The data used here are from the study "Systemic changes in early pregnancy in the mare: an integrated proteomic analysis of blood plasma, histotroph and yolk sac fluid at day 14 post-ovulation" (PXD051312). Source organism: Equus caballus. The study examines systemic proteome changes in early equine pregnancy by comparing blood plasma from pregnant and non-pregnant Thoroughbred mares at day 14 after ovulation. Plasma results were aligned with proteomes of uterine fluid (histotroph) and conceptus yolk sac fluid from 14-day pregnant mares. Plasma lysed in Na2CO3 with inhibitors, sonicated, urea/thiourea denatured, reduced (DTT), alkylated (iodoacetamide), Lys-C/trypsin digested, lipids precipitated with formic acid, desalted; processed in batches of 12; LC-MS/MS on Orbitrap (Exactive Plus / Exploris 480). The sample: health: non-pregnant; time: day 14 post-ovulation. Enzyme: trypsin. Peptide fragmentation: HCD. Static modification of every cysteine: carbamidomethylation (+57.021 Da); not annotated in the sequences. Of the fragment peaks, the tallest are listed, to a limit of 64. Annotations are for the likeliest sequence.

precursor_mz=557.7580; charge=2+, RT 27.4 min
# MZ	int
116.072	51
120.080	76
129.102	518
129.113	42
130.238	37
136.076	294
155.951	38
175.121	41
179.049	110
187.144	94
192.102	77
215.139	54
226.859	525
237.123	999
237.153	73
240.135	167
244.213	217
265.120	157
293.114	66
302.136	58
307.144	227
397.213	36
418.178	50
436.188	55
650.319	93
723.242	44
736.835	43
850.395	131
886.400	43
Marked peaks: {"y1": 179.049, "y2": 307.144, "y3": 436.188, "y5": 650.319, "y7": 850.395, "b2": 265.120, "y3-H2O": 418.178, "a2": 237.123, "int(TL-CO)": 187.144, "int(TL)": 215.139, "int(YE)": 293.114, "int(EAT)": 302.136, "Imm-Y": 136.076}
Proposed peptides:
  TYEATLEKC, probability 0.99
Molecular formula: C47H75N11O18S
Theoretical neutral mass: 1113.5012 Da
Precursor mass error: +0.2 ppm
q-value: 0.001
Species: Equus caballus